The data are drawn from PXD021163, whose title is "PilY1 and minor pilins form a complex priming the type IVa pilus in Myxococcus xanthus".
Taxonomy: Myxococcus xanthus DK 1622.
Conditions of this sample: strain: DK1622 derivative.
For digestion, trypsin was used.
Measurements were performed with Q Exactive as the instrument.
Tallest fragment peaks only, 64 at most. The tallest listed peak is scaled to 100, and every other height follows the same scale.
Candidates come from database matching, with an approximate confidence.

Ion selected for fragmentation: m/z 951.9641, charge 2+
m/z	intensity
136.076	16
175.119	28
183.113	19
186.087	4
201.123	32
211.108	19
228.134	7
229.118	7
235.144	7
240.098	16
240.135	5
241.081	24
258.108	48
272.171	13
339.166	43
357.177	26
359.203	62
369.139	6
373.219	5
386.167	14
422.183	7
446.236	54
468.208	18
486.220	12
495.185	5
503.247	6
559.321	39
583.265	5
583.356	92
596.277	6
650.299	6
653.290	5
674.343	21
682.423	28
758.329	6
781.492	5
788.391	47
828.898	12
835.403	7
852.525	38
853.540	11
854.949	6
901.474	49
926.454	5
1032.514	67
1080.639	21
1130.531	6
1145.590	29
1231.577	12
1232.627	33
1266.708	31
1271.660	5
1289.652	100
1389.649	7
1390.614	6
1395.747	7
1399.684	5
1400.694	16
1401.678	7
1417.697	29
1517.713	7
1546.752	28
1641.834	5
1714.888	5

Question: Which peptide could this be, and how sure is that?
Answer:
1) EVQEQGSLMLNDLSPSR, 0.99

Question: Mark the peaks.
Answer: {"175.119": "y1", "186.087": "int. QG", "201.123": "a2", "211.108": "b2-H2O", "228.134": "int. VQ", "229.118": "b2", "240.098": "int. QE-H2O", "258.108": "int. QE", "339.166": "b3-H2O", "357.177": "b3", "359.203": "y3", "386.167": "int. QEQ", "446.236": "y4", "468.208": "b4-H2O", "486.220": "b4", "559.321": "y5", "653.290": "b6-H2O", "674.343": "y6", "758.329": "b7", "788.391": "y7", "828.898": "y15-H2O^2", "901.474": "y8", "1032.514": "y9", "1145.590": "y10", "1232.627": "y11", "1289.652": "y12", "1400.694": "y13-NH3", "1417.697": "y13", "1546.752": "y14"}